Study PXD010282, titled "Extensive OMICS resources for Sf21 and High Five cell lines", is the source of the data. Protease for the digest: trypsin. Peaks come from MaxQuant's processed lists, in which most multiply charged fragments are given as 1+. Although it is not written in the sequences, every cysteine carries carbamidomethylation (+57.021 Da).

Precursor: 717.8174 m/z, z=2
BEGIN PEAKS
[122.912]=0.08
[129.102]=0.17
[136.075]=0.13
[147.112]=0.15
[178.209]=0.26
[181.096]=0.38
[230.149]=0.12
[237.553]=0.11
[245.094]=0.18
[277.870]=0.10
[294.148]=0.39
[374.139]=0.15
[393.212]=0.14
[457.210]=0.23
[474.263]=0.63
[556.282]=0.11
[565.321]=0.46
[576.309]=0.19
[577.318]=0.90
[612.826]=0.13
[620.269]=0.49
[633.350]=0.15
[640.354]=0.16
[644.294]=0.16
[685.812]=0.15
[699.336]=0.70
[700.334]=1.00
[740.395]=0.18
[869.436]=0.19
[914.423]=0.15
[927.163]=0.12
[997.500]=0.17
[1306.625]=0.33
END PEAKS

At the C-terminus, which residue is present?
Lysine [K].

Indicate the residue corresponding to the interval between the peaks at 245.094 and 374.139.
Subtraction gives 129.045, which matches the residue mass of glutamate (E) (129.043).

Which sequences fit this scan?
M[+15.9949]PEQEAIYYM[+15.9949]K (confidence 99%)

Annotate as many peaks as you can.
m/z 129.102: y1-H2O+
m/z 136.075: Y immonium
m/z 147.112: y1+
m/z 181.096: b2-CH4SO+
m/z 230.149: y2-CH4SO+
m/z 245.094: b2+
m/z 294.148: y2+
m/z 374.139: b3+
m/z 393.212: y3-CH4SO+
m/z 457.210: y3+
m/z 620.269: y4+
m/z 644.294: y10++
m/z 685.812: parent-CH4SO++
m/z 740.395: y6-CH4SO+
m/z 869.436: y7-CH4SO+
m/z 914.423: b8-CH4SO+
m/z 997.500: y8-CH4SO+

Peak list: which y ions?
y1, y2, y3, y4 and y10.

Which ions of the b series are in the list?
b2 and b3.

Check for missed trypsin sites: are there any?
No.